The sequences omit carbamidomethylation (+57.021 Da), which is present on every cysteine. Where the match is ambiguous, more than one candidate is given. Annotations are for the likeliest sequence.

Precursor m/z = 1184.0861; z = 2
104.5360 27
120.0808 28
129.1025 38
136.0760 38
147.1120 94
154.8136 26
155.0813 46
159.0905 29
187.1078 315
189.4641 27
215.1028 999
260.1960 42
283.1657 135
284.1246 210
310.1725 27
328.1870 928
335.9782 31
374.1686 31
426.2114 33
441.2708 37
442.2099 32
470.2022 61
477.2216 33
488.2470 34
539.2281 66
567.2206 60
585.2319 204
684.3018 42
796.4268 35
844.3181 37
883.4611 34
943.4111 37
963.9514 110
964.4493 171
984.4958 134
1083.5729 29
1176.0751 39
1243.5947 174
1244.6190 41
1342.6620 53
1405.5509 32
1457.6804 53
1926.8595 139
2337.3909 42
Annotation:
- y1, 147.1120
- y2, 260.1960
- y6, 796.4268
- y7, 883.4611
- y8, 984.4958
- y9, 1083.5729
- y10, 1243.5947
- y11, 1342.6620
- y12, 1457.6804
- y16, 1926.8595
- y16++, 963.9514
- b2, 215.1028
- b3, 328.1870
- b4, 441.2708
- y1-H2O, 129.1025
- b3-H2O, 310.1725
- a2, 187.1078
- internal-PG, 155.0813
- internal-PGE, 284.1246
- internal-PGEW, 470.2022
- internal-PGEWD, 585.2319
- internal-PGEWDV, 684.3018
- Imm-Y, 136.0760
- Imm-W, 159.0905
- y16++ isotope, 964.4493
Proposed peptides:
1. DVLLPGEWDVCVTSYEMLIK | 0.99
Modified residues: only the fixed ones; Molecular formula: C107H167N23O33S2; Monoisotopic mass: 2366.1538 Da; Mass error: +1.6 ppm; Matched intensity: 84%; Bonds covered: 12 of 19; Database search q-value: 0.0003; Protein's organism: Homo sapiens; Observed mass: 2366.158 Da; Order taken from the database: D1-V2, P5-W8, Y15-L18

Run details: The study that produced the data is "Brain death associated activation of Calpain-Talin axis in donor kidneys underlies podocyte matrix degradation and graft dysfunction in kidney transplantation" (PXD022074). Organism: Homo sapiens. Sample details: run type: fraction series; material: kidney cortex biopsy, pooled; fraction: gel slice 06. Cleavage enzyme: trypsin. The experiment used Q Exactive HF as its mass spectrometer.